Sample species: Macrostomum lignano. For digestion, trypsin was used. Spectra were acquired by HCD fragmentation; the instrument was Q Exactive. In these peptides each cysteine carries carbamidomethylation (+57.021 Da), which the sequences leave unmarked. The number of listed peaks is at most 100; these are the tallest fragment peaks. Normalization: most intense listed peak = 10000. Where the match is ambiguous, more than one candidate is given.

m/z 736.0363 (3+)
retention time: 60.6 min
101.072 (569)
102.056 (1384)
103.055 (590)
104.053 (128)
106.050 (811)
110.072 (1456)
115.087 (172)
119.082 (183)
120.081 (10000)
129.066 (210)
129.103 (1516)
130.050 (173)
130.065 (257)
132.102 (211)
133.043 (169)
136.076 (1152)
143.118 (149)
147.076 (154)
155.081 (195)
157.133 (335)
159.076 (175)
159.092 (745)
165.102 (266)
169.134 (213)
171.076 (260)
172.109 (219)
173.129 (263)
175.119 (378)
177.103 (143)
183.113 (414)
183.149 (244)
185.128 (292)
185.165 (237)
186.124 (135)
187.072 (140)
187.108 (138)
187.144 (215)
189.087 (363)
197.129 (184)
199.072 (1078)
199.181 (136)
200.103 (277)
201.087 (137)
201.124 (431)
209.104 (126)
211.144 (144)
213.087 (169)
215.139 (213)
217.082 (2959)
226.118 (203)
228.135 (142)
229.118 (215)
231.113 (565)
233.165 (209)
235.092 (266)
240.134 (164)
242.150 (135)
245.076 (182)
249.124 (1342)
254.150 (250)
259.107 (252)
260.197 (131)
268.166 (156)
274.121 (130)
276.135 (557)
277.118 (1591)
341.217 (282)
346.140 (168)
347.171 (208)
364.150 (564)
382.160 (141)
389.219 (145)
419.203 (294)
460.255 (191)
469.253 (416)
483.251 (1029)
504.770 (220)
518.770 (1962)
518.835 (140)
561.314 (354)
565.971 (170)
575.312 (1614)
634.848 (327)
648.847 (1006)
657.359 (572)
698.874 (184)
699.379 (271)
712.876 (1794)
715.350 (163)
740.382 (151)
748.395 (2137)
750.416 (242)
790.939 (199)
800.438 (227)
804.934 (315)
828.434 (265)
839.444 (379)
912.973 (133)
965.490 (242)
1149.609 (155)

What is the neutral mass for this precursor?
2205.087 Da, which is the difference m/z − 1.00728 multiplied by 3.

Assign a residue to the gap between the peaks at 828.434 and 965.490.
It works out to 137.056, which fits histidine (H) (residue mass 137.059).

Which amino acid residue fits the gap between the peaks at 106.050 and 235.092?
They sit 129.042 apart, and that matches glutamate (E) (residue mass 129.043).

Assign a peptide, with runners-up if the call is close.
1. FDRPAQIHALFQALSEFES (0.99)

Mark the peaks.
101.072,imm(Q)
102.056,imm(E)
106.050,y(1)
110.072,imm(H)
120.081,imm(F)
157.133,internal AL-CO
172.109,internal AQ-CO
173.129,internal LS-CO
183.113,internal LS-H2O
185.128,internal AL
200.103,internal AQ
201.124,internal LS
209.104,internal HA
217.082,y(2)-H2O
235.092,y(2)
242.150,internal QI
249.124,internal EF-CO
259.107,internal EF-H2O
276.135,internal FQ
277.118,internal EF
347.171,internal FQA
364.150,y(3)-H2O
382.160,y(3)
389.219,internal LFQ
419.203,b(3)
460.255,internal ALFQ
469.253,internal HALF
483.251,b(8)++
518.770,b(9)++
575.312,b(10)++
648.847,b(11)++
712.876,b(12)++
715.350,b(6)
748.395,b(13)++
800.438,a(7)
804.934,b(14)++
828.434,b(7)
839.444,b(15)-H2O++
912.973,b(16)++
965.490,b(8)
1149.609,b(10)

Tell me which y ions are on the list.
y1, y2 and y3.

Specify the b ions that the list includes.
b3, b6, b7, b8, b9, b10, b11, b12, b13, b14 and b16.

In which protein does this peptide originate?
E1 ubiquitin-activating enzyme (A0A1I8ICF6), residues 440 to 458 (other genes whose proteins hold it: 7).

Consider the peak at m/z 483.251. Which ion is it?
The peak at m/z 483.251 belongs to b(8)++, i.e. the first 8 residues (FDRPAQIH), charge 2+.